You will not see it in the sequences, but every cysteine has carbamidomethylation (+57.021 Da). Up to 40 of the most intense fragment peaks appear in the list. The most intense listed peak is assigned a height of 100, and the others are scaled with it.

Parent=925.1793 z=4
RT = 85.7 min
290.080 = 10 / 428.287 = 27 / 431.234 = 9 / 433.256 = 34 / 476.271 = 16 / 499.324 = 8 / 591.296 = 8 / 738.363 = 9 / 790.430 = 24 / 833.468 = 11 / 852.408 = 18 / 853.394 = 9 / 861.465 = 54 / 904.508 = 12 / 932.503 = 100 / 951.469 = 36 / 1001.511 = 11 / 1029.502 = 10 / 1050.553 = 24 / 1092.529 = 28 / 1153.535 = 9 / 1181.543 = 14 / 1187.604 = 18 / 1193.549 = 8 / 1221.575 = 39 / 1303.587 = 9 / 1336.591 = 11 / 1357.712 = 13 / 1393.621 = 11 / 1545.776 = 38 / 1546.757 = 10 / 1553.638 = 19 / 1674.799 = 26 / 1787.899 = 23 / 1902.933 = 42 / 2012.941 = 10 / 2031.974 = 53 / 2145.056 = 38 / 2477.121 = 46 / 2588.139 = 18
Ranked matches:
#1 YIRPPYAACEN[+0.9840]GCLEDLEGMGLHVVNFDLDTK | 0.98
Formula: C161H245N41O53S3
Theoretical neutral mass: 3696.6899 Da
Precursor mass error: -0.5 ppm
Share of listed intensity explained: 89%
Bonds covered: 22 of 31
Species: Sordaria macrospora
Measured neutral mass: 3696.688 Da
Stretches of unproven order: Y1-R3, P4-Y6, G19-M20, G21-L22, L29-K32
Fragment annotation: 476.271 [y4], 591.296 [y5], 738.363 [y6], 852.408 [y7], 951.469 [y8], 1050.553 [y9], 1187.604 [y10], 1357.712 [y12], 1545.776 [y14], 1674.799 [y15], 1787.899 [y16], 1902.933 [y17], 2031.974 [y18], 2145.056 [y19], 1181.543 [y21++], 2477.121 [y22], 1303.587 [y23++], 433.256 [b3], 790.430 [b6], 861.465 [b7], 431.234 [b7++], 932.503 [b8], 1092.529 [b9], 1221.575 [b10], 1336.591 [b11], 1393.621 [b12], 1553.638 [b13], 2588.139 [y23-H2O], 833.468 [a7], 904.508 [a8], 290.080 [internal CE]

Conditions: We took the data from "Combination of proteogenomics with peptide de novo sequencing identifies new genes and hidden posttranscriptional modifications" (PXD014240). Sample: Sordaria macrospora. Conditions of this sample: strain: R19027 (wild type); genotype: wild type; genome: PRJNA391581; material: mycelium; time: 7 days; medium: BMM liquid medium; method: trypsin digestion, pH 8. The digestion used trypsin.